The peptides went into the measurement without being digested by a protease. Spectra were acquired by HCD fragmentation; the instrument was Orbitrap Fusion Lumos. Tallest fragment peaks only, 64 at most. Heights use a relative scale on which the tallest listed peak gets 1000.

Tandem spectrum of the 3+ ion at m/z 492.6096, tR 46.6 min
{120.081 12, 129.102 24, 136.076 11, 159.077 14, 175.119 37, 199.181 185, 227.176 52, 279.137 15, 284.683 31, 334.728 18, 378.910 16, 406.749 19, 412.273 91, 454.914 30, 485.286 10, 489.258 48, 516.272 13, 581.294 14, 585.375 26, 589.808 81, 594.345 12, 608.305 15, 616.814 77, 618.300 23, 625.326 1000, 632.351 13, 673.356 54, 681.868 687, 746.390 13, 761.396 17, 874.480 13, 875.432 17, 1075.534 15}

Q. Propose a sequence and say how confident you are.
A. ILAFREKEWQR, probability 99%

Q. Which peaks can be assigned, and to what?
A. {"imm F": 120.081, "y1": 175.119, "a2": 199.181, "b2": 227.176, "y10³⁺": 454.914, "y3": 489.258, "y7²⁺": 516.272, "y8-NH3²⁺": 581.294, "y8²⁺": 589.808, "y9-NH3²⁺": 616.814, "y4": 618.300, "y9²⁺": 625.326, "y10-NH3²⁺": 673.356, "y10²⁺": 681.868, "y5": 746.390, "y6": 875.432}